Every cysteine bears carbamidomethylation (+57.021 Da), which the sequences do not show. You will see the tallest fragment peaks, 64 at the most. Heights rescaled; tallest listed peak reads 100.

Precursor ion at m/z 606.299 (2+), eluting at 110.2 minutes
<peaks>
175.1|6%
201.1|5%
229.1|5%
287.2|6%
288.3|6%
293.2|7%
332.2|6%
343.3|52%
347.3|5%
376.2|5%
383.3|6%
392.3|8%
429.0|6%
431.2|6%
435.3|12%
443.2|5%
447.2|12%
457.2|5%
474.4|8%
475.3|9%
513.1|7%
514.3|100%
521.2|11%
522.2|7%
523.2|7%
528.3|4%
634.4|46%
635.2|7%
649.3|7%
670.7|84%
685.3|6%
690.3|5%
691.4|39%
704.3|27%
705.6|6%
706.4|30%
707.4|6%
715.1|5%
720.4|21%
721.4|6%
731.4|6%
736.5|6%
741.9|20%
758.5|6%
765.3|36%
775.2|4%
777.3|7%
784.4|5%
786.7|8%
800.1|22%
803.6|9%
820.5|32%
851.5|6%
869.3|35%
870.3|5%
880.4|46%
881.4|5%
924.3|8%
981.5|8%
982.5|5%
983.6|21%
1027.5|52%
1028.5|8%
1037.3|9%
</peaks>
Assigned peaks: 175.1: y1; 229.1: y2-NH3; 332.2: b3; 343.3: y3; 383.3: y6++; 447.2: b4; 514.3: y8++; 634.4: y5; 635.2: y5 13C; 706.4: b6; 707.4: b6 13C; 765.3: y6; 851.5: b7-H2O; 869.3: b7; 870.3: b7 13C; 880.4: y7; 881.4: y7 13C; 1027.5: y8; 1028.5: y8 13C
Best candidate: ALFDMQYPAR [0.99]
Elemental formula: C55H82N14O15S
Bond coverage: 7 of 9
Observed mass: 1210.583 Da
Order not fixed by the main ion series: A1-L2, P8-A9

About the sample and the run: Proteins were digested with trypsin. Fragmentation by CID. MS2 resolution: low (0.5 m/z tolerance).